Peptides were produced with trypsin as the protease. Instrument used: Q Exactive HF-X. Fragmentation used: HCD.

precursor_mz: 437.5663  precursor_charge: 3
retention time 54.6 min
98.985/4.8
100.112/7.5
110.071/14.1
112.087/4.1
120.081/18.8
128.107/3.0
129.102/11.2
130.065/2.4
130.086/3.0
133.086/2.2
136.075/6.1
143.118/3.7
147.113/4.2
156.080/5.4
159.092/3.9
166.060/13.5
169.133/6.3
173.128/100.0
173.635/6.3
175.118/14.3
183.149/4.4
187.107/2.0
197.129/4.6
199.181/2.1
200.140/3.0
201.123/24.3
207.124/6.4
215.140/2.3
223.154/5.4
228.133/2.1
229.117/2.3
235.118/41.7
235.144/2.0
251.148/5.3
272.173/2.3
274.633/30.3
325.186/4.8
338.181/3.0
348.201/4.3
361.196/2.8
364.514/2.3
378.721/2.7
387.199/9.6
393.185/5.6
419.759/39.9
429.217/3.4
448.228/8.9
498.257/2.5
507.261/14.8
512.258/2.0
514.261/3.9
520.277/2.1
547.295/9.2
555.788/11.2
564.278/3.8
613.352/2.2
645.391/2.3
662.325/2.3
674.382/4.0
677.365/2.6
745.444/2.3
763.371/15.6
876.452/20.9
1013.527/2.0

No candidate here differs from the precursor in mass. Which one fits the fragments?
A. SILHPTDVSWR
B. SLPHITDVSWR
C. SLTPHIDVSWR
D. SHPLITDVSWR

Option B, SLPHITDVSWR. Ion types: b and y; matched: 9 for A, 11 for B, 8 for C and 8 for D.

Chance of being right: 99%
Identified fragments: {"immonium H": 110.071, "immonium R-NH3": 112.087, "immonium W": 159.092, "a2": 173.128, "y1": 175.118, "int VS": 187.107, "int IT-H2O": 197.129, "b2": 201.123, "int PH-CO": 207.124, "int IT": 215.140, "int HI-CO": 223.154, "int PH": 235.118, "int HI": 251.148, "b6^2": 325.186, "int LPH": 348.201, "y2": 361.196, "y3": 448.228, "y8-H2O^2": 498.257, "y8^2": 507.261, "y4": 547.295, "y9^2": 555.788, "int PHITD": 564.278, "y5": 662.325, "y6": 763.371, "y7": 876.452}